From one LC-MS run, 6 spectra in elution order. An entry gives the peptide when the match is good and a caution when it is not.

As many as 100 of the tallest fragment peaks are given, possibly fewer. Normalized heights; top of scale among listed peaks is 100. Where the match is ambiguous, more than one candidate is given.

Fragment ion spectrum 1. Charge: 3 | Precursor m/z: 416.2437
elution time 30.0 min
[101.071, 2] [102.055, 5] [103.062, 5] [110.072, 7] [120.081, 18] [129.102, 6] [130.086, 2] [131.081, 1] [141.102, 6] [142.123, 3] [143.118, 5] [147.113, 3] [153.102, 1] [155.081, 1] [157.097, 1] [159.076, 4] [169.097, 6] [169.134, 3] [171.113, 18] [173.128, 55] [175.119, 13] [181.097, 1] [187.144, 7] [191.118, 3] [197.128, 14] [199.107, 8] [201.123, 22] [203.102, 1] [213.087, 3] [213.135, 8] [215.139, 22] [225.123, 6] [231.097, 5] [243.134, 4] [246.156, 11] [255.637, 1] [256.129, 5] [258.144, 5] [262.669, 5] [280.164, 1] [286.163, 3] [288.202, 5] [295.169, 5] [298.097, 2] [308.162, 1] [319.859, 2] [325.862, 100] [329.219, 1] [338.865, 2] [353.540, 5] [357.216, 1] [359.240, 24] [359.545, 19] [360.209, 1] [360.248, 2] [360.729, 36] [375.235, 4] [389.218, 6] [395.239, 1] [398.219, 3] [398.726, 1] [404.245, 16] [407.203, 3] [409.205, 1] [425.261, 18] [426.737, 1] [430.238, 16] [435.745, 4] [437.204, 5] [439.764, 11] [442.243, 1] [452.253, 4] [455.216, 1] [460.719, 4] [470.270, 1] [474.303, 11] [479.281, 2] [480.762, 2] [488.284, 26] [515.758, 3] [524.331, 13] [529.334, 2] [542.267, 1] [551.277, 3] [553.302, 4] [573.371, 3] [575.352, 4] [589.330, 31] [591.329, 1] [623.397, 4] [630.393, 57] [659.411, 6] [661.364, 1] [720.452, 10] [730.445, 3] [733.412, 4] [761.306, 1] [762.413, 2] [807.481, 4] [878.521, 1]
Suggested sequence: (ac)-KTPASPVVHIR [80%] / K(ac)TPASPVVHIR [10%]
Labelled peaks for the first candidate:
m/z 175.119: y1
m/z 288.202: y2
m/z 425.261: y3
m/z 213.135: y3^2
m/z 524.331: y4
m/z 262.669: y4^2
m/z 623.397: y5
m/z 720.452: y6
m/z 360.729: y6^2
m/z 807.481: y7
m/z 404.245: y7^2
m/z 878.521: y8
m/z 439.764: y8^2
m/z 325.862: y9^3
m/z 359.545: y10^3
m/z 171.113: b1
m/z 395.239: y7-H2O^2
m/z 479.281: y9-H2O^2
m/z 143.118: a1
m/z 256.129: PAS internal
m/z 452.253: PASPV internal
m/z 110.072: immonium H

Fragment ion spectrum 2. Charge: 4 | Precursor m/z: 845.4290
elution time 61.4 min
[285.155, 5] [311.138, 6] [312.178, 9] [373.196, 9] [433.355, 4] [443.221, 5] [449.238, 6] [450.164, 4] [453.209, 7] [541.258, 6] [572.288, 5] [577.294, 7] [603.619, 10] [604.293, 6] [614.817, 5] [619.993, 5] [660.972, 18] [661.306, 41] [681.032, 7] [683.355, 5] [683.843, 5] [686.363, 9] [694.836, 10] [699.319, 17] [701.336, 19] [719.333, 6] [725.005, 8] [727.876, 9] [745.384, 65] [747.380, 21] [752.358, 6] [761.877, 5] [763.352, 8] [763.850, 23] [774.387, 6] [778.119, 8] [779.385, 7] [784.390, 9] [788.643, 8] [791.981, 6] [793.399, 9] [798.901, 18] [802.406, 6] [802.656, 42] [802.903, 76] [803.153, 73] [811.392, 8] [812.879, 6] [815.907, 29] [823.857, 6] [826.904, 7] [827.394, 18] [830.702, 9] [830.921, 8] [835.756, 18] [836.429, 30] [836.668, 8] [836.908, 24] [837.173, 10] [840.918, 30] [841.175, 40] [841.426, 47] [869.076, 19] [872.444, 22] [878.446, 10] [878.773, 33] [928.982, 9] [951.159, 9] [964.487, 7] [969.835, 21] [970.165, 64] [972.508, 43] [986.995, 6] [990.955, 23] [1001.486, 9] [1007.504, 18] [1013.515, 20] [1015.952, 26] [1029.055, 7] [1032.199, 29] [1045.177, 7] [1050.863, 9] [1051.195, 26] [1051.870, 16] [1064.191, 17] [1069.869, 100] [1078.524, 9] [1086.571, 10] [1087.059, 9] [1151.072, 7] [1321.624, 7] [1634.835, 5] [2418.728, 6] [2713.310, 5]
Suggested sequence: GLGGGEGGSHGVIQDLSILHQHVQQQPAQHHR as its M+1 isotope [85%]
Labelled peaks:
m/z 312.178: y2
m/z 449.238: y3
m/z 577.294: y4
m/z 745.384: y6
m/z 373.196: y6^2
m/z 1001.486: y8
m/z 614.817: y10^2
m/z 683.355: y11^2
m/z 747.380: y12^2
m/z 815.907: y13^2
m/z 872.444: y14^2
m/z 928.982: y15^2
m/z 972.508: y16^2
m/z 1029.055: y17^2
m/z 686.363: y17^3
m/z 1086.571: y18^2
m/z 969.835: y26^3
m/z 1050.863: y29^3
m/z 1069.869: y30^3
m/z 802.656: y30^4
m/z 830.921: y31^4
m/z 285.155: b4
m/z 1078.524: b13
m/z 1321.624: b15
m/z 661.306: b15^2
m/z 1634.835: b18
m/z 835.756: b25^3
m/z 878.446: b26^3
m/z 453.209: b6-H2O
m/z 752.358: b17-H2O^2
m/z 2713.310: b27-NH3
m/z 840.918: precursor-NH3^4
m/z 802.903: y30^4 13C
m/z 803.153: y30^4 13C2
m/z 841.175: precursor-NH3^4 13C
m/z 841.426: precursor-NH3^4 13C2
m/z 878.773: b26^3 13C
m/z 970.165: y26^3 13C
m/z 1051.195: y29^3 13C

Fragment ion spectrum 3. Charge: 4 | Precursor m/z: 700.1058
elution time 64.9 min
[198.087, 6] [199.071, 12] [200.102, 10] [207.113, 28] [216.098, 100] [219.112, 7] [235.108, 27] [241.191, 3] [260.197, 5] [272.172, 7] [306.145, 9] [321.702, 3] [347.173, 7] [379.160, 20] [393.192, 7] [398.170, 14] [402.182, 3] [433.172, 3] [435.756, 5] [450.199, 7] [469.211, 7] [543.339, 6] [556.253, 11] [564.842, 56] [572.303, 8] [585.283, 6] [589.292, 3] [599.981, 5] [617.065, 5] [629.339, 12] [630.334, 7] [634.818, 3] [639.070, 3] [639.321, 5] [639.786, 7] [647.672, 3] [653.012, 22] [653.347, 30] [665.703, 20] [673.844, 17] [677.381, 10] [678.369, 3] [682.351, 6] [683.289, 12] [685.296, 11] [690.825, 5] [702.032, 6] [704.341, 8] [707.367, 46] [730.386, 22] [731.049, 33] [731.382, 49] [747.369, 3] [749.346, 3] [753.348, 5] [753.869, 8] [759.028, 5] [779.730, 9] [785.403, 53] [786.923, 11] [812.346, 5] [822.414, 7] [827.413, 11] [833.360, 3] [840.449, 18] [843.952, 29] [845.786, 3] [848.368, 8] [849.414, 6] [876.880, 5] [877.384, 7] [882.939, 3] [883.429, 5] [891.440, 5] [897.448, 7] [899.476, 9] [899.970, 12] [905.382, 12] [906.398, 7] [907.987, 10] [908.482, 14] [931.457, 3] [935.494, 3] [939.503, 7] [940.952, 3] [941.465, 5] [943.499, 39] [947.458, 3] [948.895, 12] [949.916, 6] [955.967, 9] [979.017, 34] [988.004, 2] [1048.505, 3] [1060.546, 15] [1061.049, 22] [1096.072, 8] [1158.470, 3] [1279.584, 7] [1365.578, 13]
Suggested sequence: VKSQYAYAAQNLLSHHDSHSSVILK as its M+1 isotope [75%] / VKSQ(deam)YAYAAQNLLSHHDSHSSVILK [15%]
Labelled peaks for the first candidate:
m/z 260.197: y2
m/z 435.756: y8^2
m/z 630.334: y11^2
m/z 673.844: y12^2
m/z 730.386: y13^2
m/z 786.923: y14^2
m/z 843.952: y15^2
m/z 907.987: y16^2
m/z 943.499: y17^2
m/z 629.339: y17^3
m/z 979.017: y18^2
m/z 653.012: y18^3
m/z 1060.546: y19^2
m/z 707.367: y19^3
m/z 1096.072: y20^2
m/z 731.049: y20^3
m/z 785.403: y21^3
m/z 899.476: y16-NH3^2
m/z 589.292: b5-NH3
m/z 822.414: b7-H2O
m/z 897.448: b16-H2O^2
m/z 306.145: AYA internal
m/z 379.160: SQY internal
m/z 398.170: YAY internal
m/z 450.199: SQYA internal
m/z 469.211: YAYA internal
m/z 653.347: y18^3 13C
m/z 731.382: y20^3 13C
m/z 899.970: y16-NH3^2 13C
m/z 908.482: y16^2 13C
m/z 1061.049: y19^2 13C

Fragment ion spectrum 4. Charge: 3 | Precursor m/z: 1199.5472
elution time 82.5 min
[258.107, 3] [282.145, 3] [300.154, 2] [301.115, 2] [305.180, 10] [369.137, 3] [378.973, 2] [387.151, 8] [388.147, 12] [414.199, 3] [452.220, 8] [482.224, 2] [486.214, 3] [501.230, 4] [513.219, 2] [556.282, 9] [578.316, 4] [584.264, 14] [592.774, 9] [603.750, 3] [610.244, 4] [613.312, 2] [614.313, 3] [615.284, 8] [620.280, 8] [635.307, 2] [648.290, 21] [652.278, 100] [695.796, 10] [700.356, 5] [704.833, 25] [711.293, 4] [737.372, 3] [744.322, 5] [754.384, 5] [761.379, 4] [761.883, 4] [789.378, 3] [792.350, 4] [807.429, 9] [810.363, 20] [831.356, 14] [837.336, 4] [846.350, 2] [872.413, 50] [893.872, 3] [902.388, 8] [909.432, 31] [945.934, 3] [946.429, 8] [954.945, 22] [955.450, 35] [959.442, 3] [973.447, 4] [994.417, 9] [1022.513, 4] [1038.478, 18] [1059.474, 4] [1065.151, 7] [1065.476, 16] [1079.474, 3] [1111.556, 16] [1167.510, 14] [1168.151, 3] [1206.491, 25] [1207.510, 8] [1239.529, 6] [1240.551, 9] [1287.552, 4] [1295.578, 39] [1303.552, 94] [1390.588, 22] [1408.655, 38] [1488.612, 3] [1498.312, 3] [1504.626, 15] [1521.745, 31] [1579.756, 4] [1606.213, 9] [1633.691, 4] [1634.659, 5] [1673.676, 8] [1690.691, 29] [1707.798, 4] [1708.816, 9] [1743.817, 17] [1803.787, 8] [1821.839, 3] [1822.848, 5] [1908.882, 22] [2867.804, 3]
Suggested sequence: EKKDIDHETVVEEQIIGENSPPDYSEYM(ox)TGK [90%]
Labelled peaks:
m/z 305.180: y3
m/z 452.220: y4
m/z 615.284: y5
m/z 744.322: y6
m/z 831.356: y7
m/z 994.417: y8
m/z 1206.491: y10
m/z 603.750: y10^2
m/z 1303.552: y11
m/z 652.278: y11^2
m/z 1390.588: y12
m/z 695.796: y12^2
m/z 1504.626: y13
m/z 1633.691: y14
m/z 1690.691: y15
m/z 1803.787: y16
m/z 902.388: y16^2
m/z 1606.213: y28^2
m/z 620.280: y11-CH4SO^2
m/z 1673.676: y15-NH3
m/z 837.336: y15-NH3^2
m/z 893.872: y16-NH3^2
m/z 282.145: SPP internal
m/z 300.154: IGE internal
m/z 301.115: GEN internal
m/z 387.151: EEQ internal
m/z 388.147: GENS internal
m/z 414.199: IGEN internal

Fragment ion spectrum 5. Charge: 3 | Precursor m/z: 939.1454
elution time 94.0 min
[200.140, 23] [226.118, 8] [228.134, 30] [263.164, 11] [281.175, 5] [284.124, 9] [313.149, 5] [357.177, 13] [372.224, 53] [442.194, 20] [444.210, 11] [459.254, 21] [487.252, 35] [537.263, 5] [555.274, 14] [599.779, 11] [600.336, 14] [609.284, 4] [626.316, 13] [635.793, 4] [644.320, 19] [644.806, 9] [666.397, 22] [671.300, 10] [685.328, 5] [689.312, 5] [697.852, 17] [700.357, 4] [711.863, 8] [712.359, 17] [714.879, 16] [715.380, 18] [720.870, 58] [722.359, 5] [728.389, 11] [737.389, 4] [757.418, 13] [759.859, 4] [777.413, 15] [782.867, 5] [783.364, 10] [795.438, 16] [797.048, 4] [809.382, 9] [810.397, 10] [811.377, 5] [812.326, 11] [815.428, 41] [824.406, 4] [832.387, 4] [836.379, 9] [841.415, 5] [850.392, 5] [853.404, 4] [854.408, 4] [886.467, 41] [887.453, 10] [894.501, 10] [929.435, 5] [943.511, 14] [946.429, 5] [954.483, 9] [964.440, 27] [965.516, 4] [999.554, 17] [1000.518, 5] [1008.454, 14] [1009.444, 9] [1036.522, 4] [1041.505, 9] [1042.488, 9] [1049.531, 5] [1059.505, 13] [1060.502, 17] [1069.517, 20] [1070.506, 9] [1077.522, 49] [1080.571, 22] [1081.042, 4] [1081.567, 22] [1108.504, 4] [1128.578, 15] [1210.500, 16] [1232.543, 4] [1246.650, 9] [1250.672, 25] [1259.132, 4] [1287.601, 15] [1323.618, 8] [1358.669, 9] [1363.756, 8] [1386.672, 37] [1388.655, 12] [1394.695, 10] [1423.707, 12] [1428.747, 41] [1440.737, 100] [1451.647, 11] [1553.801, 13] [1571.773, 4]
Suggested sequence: (ac)-QKNLESSTGFQIPSQELASQIDPQK [90%]
Labelled peaks:
m/z 372.224: y3
m/z 487.252: y4
m/z 600.336: y5
m/z 728.389: y6
m/z 815.428: y7
m/z 886.467: y8
m/z 999.554: y9
m/z 1440.737: y13
m/z 720.870: y13^2
m/z 777.413: y14^2
m/z 1081.042: y20^2
m/z 1259.132: y23^2
m/z 1423.707: y13-NH3
m/z 711.863: y13-H2O^2
m/z 712.359: y13-NH3^2
m/z 1358.669: b12-NH3
m/z 313.149: PSQ internal
m/z 357.177: NLE internal
m/z 442.194: PSQE internal
m/z 444.210: NLES internal
m/z 555.274: PSQEL internal
m/z 626.316: PSQELA internal

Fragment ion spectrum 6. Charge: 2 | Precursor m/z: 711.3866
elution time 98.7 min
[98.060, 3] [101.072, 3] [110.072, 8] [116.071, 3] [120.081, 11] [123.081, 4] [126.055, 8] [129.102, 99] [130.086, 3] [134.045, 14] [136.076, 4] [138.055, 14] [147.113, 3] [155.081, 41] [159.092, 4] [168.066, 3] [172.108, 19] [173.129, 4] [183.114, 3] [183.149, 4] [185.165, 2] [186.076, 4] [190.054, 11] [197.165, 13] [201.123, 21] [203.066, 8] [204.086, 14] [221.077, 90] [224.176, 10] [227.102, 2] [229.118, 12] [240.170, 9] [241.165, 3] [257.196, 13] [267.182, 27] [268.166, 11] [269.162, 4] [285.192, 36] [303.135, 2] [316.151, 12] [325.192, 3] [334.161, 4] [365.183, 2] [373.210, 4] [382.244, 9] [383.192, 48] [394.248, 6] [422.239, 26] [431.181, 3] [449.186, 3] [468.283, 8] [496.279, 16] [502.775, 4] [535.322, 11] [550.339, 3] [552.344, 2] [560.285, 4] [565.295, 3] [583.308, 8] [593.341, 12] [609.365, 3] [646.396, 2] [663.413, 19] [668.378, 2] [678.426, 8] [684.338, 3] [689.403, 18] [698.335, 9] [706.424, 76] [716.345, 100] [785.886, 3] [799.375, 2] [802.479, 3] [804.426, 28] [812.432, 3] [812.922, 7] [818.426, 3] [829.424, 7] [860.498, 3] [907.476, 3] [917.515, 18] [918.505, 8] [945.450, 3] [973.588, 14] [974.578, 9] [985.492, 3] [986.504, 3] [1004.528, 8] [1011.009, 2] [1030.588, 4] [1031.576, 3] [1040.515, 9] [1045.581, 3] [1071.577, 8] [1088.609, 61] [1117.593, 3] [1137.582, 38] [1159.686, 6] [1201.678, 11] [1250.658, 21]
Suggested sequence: (carb)-KLPPGGIPGIDLSD [50%] / (carb)-KLPPGGLPGIDLSD [50%]
Labelled peaks for the first candidate:
m/z 134.045: y1
m/z 221.077: y2
m/z 334.161: y3
m/z 449.186: y4
m/z 716.345: y7
m/z 829.424: y8
m/z 1137.582: y12
m/z 1250.658: y13
m/z 172.108: b1
m/z 285.192: b2
m/z 382.244: b3
m/z 593.341: b6
m/z 706.424: b7
m/z 860.498: b9
m/z 973.588: b10
m/z 1088.609: b11
m/z 203.066: y2-H2O
m/z 316.151: y3-H2O
m/z 431.181: y4-H2O
m/z 698.335: y7-H2O
m/z 267.182: b2-H2O
m/z 268.166: b2-NH3
m/z 689.403: b7-NH3
m/z 422.239: b9-NH3^2
m/z 1071.577: b11-NH3
m/z 257.196: a2
m/z 678.426: a7
m/z 155.081: PG internal
m/z 173.129: LS-CO internal
m/z 183.114: LS-H2O internal
m/z 201.123: LS internal
m/z 229.118: ID internal
m/z 383.192: PGID internal
m/z 496.279: PGIDL internal
m/z 583.308: PGIDLS internal

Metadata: Taxonomy: Homo sapiens. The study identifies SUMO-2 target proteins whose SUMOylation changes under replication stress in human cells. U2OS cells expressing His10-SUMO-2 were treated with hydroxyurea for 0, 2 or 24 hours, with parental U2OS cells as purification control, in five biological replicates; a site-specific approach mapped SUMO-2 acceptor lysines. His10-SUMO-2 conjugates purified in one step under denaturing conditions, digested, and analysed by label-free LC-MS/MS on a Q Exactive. Sample conditions: strain: U2OS; extract: His10-SUMO-2 conjugate purification (denaturing). The experiment used HCD for fragmentation.